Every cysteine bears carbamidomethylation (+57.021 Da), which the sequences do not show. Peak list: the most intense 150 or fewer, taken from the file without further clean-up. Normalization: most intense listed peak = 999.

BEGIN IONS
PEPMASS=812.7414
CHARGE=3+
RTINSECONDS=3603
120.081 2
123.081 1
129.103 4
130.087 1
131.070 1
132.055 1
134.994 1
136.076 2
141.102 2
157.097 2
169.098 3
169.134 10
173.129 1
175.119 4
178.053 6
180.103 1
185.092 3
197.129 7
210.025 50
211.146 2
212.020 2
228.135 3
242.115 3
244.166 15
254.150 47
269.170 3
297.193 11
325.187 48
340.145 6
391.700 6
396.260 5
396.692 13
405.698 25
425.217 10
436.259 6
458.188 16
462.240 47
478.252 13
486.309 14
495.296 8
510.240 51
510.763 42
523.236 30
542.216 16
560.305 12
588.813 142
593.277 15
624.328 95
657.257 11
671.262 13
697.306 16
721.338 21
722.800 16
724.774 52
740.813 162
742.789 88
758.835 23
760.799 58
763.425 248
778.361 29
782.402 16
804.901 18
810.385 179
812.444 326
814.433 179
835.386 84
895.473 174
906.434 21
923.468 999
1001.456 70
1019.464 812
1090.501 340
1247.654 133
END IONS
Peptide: RGHGDSSLLPVGAVAPSGGGADETTK [0.99]
Modified residues: none | Formula: C101H166N32O38 | Matched intensity: 72% | Cleavages seen: 15 of 25 | From protein: AB hydrolase-1 domain-containing protein (CHLRE_12g532200v5, A0A2K3D4X5) | Protein positions: 19-44 | Organism: Chlamydomonas reinhardtii | Measured neutral mass: 2435.202 Da
Peak assignments: y1-H2O+ 129.103, y1-NH3+ 130.087, internal AP-CO 141.102, internal VG 157.097, internal AP 169.098, internal PV-CO 169.134, internal PS 185.092, internal PV 197.129, internal LP 211.146, internal VGA 228.135, internal PSG 242.115, internal PVG 254.150, internal PVGA 325.187, b7-H2O++ 340.145, b8-H2O++ 396.692, b8++ 405.698, b9++ 462.240, y4+ 478.252, internal PVGAVA 495.296, y11++ 510.240, b10++ 510.763, b5+ 523.236, b11++ 560.305, b12++ 588.813, y5+ 593.277, b13++ 624.328, b7+ 697.306, y7+ 721.338, y8+ 778.361, b8+ 810.385, y9+ 835.386, a9+ 895.473, b9-NH3+ 906.434, b9+ 923.468, y11-H2O+ 1001.456, y11+ 1019.464, y12+ 1090.501, b13+ 1247.654

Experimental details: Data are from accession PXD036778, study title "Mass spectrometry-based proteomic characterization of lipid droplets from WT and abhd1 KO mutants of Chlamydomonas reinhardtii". The sample derives from Chlamydomonas reinhardtii. Sample details: material: isolated lipid droplets; treatment: nitrogen starvation; genotype: abhd1-2 knockout. The enzyme used for digestion was trypsin. Source instrument: Q Exactive HF.